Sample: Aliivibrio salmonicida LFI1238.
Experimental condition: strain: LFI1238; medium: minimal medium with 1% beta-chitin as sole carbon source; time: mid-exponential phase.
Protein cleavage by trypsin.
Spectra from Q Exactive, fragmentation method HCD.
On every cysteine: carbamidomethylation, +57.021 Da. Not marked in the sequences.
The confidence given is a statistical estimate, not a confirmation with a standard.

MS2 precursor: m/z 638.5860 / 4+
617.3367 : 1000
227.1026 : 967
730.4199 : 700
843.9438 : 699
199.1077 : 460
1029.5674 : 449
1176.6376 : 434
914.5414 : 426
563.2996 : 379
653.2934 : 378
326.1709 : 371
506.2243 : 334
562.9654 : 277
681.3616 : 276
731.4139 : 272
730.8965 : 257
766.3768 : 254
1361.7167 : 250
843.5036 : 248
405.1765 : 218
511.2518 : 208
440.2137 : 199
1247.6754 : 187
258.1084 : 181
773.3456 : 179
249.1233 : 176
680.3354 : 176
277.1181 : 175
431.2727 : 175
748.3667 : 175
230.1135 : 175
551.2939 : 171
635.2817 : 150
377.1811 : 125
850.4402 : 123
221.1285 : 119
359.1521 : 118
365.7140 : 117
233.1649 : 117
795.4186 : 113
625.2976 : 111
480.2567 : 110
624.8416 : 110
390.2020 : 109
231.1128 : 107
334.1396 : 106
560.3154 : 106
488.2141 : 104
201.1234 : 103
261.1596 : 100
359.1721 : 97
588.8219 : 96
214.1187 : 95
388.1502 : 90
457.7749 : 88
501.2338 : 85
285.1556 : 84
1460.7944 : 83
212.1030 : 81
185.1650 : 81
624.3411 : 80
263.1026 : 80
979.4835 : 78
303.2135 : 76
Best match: FTQEFIVPEVNAFDALLGEQKR
Match probability: 99%
Lower-ranked matches: none close
Molecular formula: C117H179N29O35
Theoretical neutral mass: 2550.3118 Da
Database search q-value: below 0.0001
Precursor neutral mass: 2550.315 Da
Order not shown by the fragments: F1-T2, K21-R22
Assignments: 199.1077 internal PE-28 | 212.1030 internal TQ-18 | 214.1187 internal VN | 221.1285 a2 | 227.1026 internal PE | 230.1135 internal TQ | 231.1128 b2-18 | 233.1649 internal FI-28 | 249.1233 b2 | 258.1084 internal QE | 261.1596 internal FI | 263.1026 internal FD | 277.1181 internal EF | 285.1556 internal VNA | 303.2135 y2 | 326.1709 internal VPE | 334.1396 internal AFD | 359.1721 b3-18 | 365.7140 y6^2 | 377.1811 b3 | 390.2020 internal EFI | 405.1765 internal QEF | 431.2727 y3 | 440.2137 internal PEVN | 457.7749 y8^2 | 488.2141 b4-18 | 506.2243 b4 | 511.2518 internal PEVNA | 560.3154 y4 | 562.9654 y15^3 | 563.2996 y15^3 isotope | 588.8219 y10^2 | 617.3367 y5 | 624.3411 y11^2 | 624.8416 y11^2 isotope | 625.2976 a5 | 635.2817 b5-18 | 653.2934 b5 | 681.3616 y12^2 | 730.4199 y6 | 730.8965 y13^2 | 748.3667 b6-18 | 766.3768 b6 | 795.4186 y14^2 | 843.5036 y7 | 843.9438 y15^2 | 914.5414 y8 | 1029.5674 y9 | 1176.6376 y10 | 1247.6754 y11 | 1361.7167 y12 | 1460.7944 y13